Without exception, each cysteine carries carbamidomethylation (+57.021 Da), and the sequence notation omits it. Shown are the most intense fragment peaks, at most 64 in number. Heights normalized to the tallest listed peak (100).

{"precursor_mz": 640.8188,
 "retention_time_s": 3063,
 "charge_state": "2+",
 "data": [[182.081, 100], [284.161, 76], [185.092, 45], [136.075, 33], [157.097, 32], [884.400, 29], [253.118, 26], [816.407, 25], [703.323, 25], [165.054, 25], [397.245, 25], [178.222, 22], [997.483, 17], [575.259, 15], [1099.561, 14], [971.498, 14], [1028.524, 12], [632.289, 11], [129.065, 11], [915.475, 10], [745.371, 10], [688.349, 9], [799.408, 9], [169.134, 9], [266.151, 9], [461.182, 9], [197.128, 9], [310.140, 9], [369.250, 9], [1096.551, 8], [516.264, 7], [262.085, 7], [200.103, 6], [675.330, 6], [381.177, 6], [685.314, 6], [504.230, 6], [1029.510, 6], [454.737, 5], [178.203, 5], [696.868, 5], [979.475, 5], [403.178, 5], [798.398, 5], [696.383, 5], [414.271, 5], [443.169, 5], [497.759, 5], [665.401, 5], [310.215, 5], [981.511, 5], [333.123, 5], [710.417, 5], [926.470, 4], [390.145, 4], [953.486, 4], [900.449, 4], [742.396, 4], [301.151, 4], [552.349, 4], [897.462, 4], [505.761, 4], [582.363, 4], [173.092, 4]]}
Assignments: 182.081 y_1; 253.118 y_2; 310.140 y_3; 381.177 y_4; 884.400 y_7; 997.483 y_8; 1096.551 y_9; 185.092 b_2; 284.161 b_3; 397.245 b_4; 799.408 b_6; 900.449 b_7; 971.498 b_8; 1028.524 b_9; 1099.561 b_10; 979.475 y_8-H2O; 266.151 b_3-H2O; 953.486 b_8-H2O; 505.761 b_9-H2O 2+; 157.097 a_2; 369.250 a_4; 129.065 internal AG; 169.134 internal PV-CO; 173.092 internal TA; 197.128 internal PV; 200.103 internal AGA; 262.085 internal CT; 301.151 internal TAGA; 310.215 internal PVL; 333.123 internal CTA; 390.145 internal CTAG; 403.178 internal K(+114.04)C; 516.264 internal LK(+114.04)C; 552.349 internal PVLK(+114.04); 575.259 internal K(+114.04)CTA; 136.075 imm(Y)
Proposed sequence: SPVLK(+114.04)CTAGAY (very strong, 99%)
Theoretical neutral mass: 1279.6231 Da
Mass error: -0.0 ppm
Matched intensity: 71%
Backbone bonds with an ion: 8 of 10
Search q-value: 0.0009
Precursor neutral mass: 1279.623 Da
Specificity: one end was not made by the enzyme
Order not shown by the fragments: S1-P2, K5-C6

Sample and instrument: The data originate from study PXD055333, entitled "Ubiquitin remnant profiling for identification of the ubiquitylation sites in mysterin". Sample organism: Homo sapiens. Conditions of this sample: strain: HEK293T; material: cells; genotype: mysterin RING finger and ATPase mutant (H4014N/K2426A/K2775A) overexpression; extract: K-ε-GG ubiquitin remnant peptide enrichment. The enzyme used for digestion was trypsin. How were the spectra acquired? On Orbitrap Fusion Lumos, using HCD.